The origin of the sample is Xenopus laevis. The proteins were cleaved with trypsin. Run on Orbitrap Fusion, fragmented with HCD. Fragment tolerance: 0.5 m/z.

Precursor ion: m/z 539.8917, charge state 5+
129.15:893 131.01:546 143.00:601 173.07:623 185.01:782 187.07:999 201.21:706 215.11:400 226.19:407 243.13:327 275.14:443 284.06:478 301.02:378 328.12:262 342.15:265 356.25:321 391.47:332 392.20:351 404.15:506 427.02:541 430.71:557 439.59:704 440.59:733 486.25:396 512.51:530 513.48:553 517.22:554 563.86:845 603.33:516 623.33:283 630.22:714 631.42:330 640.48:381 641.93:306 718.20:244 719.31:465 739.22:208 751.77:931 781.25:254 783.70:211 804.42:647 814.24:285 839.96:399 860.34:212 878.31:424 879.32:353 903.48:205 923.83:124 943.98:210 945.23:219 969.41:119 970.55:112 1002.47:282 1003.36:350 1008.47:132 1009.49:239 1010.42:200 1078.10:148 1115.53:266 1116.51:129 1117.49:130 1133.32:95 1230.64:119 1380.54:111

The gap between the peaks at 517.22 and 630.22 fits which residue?
The peaks are 113.00 apart, matching leucine or isoleucine (L/I) with residue mass 113.08.

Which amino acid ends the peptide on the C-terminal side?
Lysine [K].

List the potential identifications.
{"ATISAPHMHAHALELLEDKLIEGAK": 0.99}

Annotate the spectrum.
630.22 y(6), 804.42 y(22)^3+, 173.07 b(2), 517.22 y(5), 404.15 y(4), 719.31 y(19)^3+, 275.14 y(3), 839.96 y(15)^2+, 631.42 y(6) iso1, 1002.47 y(9), 1115.53 y(10), 1009.49 y(18)^2+, 943.98 y(17)^2+, 1078.10 y(19)^2+, 1116.51 y(10) iso1, 969.41 b(18)^2+, 1230.64 b(23)-H2O^2+